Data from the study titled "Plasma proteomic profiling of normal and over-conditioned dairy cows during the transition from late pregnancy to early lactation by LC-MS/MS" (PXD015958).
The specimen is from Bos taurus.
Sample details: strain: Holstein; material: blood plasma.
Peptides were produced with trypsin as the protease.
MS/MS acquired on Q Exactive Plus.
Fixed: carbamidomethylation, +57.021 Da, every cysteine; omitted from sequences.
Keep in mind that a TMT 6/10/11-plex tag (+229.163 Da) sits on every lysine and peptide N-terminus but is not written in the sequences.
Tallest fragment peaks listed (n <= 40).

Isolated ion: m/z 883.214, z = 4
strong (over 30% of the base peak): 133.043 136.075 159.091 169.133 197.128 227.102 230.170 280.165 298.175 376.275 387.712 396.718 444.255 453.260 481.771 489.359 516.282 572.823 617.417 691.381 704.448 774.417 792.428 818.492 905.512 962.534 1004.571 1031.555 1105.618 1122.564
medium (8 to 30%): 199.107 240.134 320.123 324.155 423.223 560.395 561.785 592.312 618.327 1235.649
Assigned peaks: [(376.28, "y_1+"), (489.36, "y_2+"), (560.40, "y_3+"), (617.42, "y_4+"), (704.45, "y_5+"), (818.49, "y_6+"), (1004.57, "y_7+"), (1105.62, "y_8+"), (592.31, "b_4+"), (691.38, "b_5+"), (792.43, "b_6+"), (905.51, "b_7+"), (962.53, "b_8+"), (1122.56, "b_9+"), (1235.65, "b_10+"), (774.42, "b_6-H2O+"), (169.13, "internal PV-CO"), (197.13, "internal PV"), (199.11, "internal PE-CO"), (227.10, "internal PE"), (280.17, "internal PVT-H2O"), (298.18, "internal PVT"), (324.16, "internal PEP"), (423.22, "internal PEPV"), (133.04, "immonium C(cam)"), (136.08, "immonium Y"), (159.09, "immonium W"), (230.17, "tag ion")]
Rank 1: SSSTVTLGCLVSSYMPEPVTVTWNSGALK
Posterior probability: 99%
PTMs: only the fixed ones | Calculated monoisotopic mass: 3528.8250 Da | Intensity explained: 74% | Bond coverage: 15 of 28 | Measured neutral mass: 3528.827 Da